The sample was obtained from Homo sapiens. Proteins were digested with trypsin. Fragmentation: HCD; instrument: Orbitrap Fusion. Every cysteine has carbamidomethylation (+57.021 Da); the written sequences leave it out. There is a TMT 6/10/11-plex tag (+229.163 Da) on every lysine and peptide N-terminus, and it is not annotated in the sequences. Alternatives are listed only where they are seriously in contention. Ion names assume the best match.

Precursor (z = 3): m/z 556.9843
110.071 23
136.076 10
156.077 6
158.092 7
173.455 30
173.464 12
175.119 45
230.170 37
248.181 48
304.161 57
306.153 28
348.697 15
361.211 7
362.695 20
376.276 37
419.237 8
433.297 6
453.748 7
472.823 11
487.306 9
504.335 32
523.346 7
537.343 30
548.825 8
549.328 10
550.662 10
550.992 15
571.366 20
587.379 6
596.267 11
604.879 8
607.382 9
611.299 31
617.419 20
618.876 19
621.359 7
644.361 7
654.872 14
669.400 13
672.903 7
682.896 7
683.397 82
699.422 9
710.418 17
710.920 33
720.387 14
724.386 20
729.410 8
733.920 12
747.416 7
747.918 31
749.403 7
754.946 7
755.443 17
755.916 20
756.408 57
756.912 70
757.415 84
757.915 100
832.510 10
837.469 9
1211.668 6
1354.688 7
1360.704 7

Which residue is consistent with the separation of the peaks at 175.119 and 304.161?
It works out to 129.042, which fits glutamate (E) (residue mass 129.043).

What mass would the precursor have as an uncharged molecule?
By the relation M = (m/z − 1.00728) × 3, M is 1667.931 Da.

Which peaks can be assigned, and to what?
Y immonium	136.076
y1-NH3	158.092
y1	175.119
whole tag	230.170
y2	304.161
b1	361.211
b4^2	472.823
b5^2	537.343
b3	587.379
y4	596.267
b6^2	618.876
y8^2	654.872
b7^2	683.397
b8^2	747.918

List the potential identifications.
MLLKEYEER
ID confidence: secure, 99%

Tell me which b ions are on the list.
b1, b3, b4, b5, b6, b7 and b8.

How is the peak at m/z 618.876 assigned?
Ion b6^2 is the peak at m/z 618.876: the first 6 residues (MLLKEY), charge 2+.